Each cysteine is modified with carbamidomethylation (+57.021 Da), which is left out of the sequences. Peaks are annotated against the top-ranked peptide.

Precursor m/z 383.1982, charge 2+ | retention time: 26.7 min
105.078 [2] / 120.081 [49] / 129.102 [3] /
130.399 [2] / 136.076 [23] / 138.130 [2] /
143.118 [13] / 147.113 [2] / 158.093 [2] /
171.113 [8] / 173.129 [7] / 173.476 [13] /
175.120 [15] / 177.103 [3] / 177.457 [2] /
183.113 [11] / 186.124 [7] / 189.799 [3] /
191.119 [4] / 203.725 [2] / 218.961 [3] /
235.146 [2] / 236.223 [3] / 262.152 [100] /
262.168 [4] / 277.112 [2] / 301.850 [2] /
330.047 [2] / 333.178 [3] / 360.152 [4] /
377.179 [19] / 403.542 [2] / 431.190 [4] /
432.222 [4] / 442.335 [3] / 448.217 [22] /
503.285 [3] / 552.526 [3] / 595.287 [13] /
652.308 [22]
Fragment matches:
- 120.081: Imm-F
- 143.118: a2
- 158.093: y1-17
- 171.113: b2
- 175.120: y1
- 262.152: y2
- 360.152: y3-17
- 377.179: y3
- 431.190: y4-17
- 448.217: y4
- 595.287: y5
- 652.308: y6
Candidate peptides: {"LGFAN[Deamidated]SR": 0.99}
Mods: deamidation on N5 | Elemental formula: C33H52N10O11 | Calculated mass: 764.3817 Da | Precursor mass error: +0.2 ppm | Share of listed intensity explained: 68% | Cleavages seen: 6 of 6

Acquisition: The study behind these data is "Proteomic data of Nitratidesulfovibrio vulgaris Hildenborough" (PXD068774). Material from Nitratidesulfovibrio vulgaris str. Hildenborough was analysed. Sample conditions: strain: Hildenborough DSM 644; material: whole cell pellet; treatment: no sulfamethoxazole; dose: 0 µM; medium: hydrogen, acetate, sulfate; time: day 31, late stationary phase; extract: tryptic digest of crude extract. Cleavage enzyme: trypsin. Setup: Orbitrap Fusion, HCD.